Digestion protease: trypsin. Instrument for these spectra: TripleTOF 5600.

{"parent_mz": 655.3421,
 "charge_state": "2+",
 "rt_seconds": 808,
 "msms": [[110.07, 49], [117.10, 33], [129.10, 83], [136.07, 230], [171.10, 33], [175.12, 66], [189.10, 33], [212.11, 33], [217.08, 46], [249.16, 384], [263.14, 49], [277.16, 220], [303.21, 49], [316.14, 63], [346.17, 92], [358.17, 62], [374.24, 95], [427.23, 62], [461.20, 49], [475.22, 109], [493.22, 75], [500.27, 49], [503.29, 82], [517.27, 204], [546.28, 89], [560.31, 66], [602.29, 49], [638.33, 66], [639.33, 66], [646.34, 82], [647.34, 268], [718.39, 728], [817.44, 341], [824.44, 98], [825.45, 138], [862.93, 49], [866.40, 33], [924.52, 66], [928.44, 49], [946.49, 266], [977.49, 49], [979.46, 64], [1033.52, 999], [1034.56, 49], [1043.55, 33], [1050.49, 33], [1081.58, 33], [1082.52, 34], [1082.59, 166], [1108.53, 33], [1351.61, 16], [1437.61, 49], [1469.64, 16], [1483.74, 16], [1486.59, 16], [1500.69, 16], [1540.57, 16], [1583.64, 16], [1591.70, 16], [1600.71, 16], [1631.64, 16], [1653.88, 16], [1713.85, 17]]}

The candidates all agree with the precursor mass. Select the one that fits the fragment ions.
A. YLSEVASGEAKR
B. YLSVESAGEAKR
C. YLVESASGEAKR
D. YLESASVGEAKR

YLSEVASGEAKR, option A.

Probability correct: 99%
Peaks accounted for:
immonium Y: 136.07
y1: 175.12
a2: 249.16
b2: 277.16
y2: 303.21
b3-18: 346.17
y3: 374.24
b4-18: 475.22
b4: 493.22
y4: 503.29
y10^2: 517.27
y5: 560.31
precursor-18^2: 646.34
y6: 647.34
y7: 718.39
y8: 817.44
y9: 946.49
y10: 1033.52